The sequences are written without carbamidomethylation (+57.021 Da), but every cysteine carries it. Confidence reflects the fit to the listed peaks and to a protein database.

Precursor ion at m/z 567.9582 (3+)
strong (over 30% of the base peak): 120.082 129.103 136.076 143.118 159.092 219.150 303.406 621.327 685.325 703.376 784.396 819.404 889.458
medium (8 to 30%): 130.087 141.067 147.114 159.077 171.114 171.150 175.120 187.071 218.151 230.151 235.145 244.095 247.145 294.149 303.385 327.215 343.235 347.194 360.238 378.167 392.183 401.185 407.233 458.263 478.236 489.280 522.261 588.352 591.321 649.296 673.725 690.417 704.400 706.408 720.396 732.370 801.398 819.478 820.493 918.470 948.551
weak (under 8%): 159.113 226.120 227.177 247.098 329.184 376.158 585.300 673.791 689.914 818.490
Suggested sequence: GLGNKDFSVVYDLM(ox)K
Assignment confidence: very high, 99%
Could also be: nothing close
Calculated mass: 1700.8444 Da
Matched intensity: 50%
Backbone bonds with an ion: 10 of 14
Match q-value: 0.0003
Observed mass: 1700.853 Da
Residues the ladder does not order: G1-L2, G3-D6
Identified fragments: imm F (120.08); y1-H2O (129.10); y1-NH3 (130.09); imm Y (136.08); a2 (143.12); y1 (147.11); b2 (171.11); y2-CH4SO (230.15); y2 (294.15); y3-CH4SO (343.24); internal-DLM(ox) (376.16); internal-VYD (378.17); internal-YDL (392.18); y3 (407.23); y4-CH4SO (458.26); y4 (522.26); b6 (585.30); y5-CH4SO (621.33); y5 (685.33); y6-CH4SO (720.40); b7 (732.37); y6 (784.40); b8-H2O (801.40); b8 (819.40); b9 (918.47)

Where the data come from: Organism of origin: Drosophila melanogaster. The proteins were cleaved with trypsin. Fragmentation = HCD.